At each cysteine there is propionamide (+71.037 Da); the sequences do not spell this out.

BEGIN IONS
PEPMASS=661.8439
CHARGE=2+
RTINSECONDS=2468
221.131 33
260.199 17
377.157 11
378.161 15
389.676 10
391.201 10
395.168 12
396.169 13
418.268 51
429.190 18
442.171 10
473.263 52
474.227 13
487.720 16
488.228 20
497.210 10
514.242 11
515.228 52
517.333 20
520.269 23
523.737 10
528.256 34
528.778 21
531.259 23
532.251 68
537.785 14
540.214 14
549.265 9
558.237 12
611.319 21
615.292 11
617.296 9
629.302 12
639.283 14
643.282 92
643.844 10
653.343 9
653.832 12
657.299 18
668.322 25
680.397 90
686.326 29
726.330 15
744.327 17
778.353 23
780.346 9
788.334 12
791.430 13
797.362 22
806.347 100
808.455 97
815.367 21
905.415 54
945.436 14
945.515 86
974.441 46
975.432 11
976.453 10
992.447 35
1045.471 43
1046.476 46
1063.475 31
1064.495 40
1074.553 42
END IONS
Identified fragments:
260.199  y(2) +IK
418.268  y(4) +SA
517.333  y(5) +V
680.397  y(6) +Y
808.455  y(7) +Q
945.515  y(8) +H
473.263  y(8)(2+)
1074.553  y(9) +E
537.785  y(9)(2+)
611.319  y(10)(2+) +F
378.161  b(3) +TFE
515.228  b(4) +H
643.282  b(5) +Q
806.347  b(6) +Y
905.415  b(7) +V
992.447  b(8) +S
1063.475  b(9) +A
532.251  b(9)(2+)
791.430  y(7)-NH3
528.778  y(9)-H2O(2+)
497.210  b(4)-H2O
788.334  b(6)-H2O
395.168  b(6)-NH3(2+)
974.441  b(8)-H2O
975.432  b(8)-NH3
487.720  b(8)-H2O(2+)
1045.471  b(9)-H2O
1046.476  b(9)-NH3
523.737  b(9)-NH3(2+)
221.131  a(2)
615.292  a(5)
778.353  a(6)
429.190  int. HQY
528.256  int. HQYV
Candidate peptides:
1) TFEHQYVSAIK | 0.99
Formula: C61H91N15O18
Error: +5.0 ppm
Bonds covered: 9 of 10
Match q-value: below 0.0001
Protein's organism: Homo sapiens
Precursor neutral mass: 1321.673 Da
Peptide ends: one end was not made by the enzyme

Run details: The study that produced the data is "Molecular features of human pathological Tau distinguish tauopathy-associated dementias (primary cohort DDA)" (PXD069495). Sample species: Homo sapiens. The proteins had been digested by trypsin. Which instrument? timsTOF Pro.